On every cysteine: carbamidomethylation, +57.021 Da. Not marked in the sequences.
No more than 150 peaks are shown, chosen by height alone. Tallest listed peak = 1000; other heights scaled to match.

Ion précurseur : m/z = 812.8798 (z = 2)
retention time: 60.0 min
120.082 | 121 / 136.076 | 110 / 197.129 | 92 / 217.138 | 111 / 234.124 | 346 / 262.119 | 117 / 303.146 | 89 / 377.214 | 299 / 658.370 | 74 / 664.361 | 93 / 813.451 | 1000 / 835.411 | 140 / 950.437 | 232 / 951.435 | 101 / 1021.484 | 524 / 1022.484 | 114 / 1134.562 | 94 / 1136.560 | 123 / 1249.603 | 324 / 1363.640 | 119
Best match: NFNDLADELTDTRT - very strong
PTMs: none
Monoisotopic mass: 1623.7376 Da
Error: +4.6 ppm
Explained intensity: 60%
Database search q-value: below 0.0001
Protein's organism: Brucella abortus
Neutral mass: 1623.745 Da
Marked peaks: y3 377.214 | y7 835.411 | y8 950.437 | y9 1021.484 | y10 1134.562 | y11 1249.603 | y12 1363.640 | b2 262.119 | a2 234.124 | imm(F) 120.082 | y8 M+1 951.435 | y9 M+1 1022.484

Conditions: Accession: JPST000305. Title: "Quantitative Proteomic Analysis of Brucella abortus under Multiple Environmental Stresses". Sample origin: Brucella abortus. Sample conditions: strain: 104-M; material: cells. Digested with trypsin. Analysis was carried out on Q Exactive.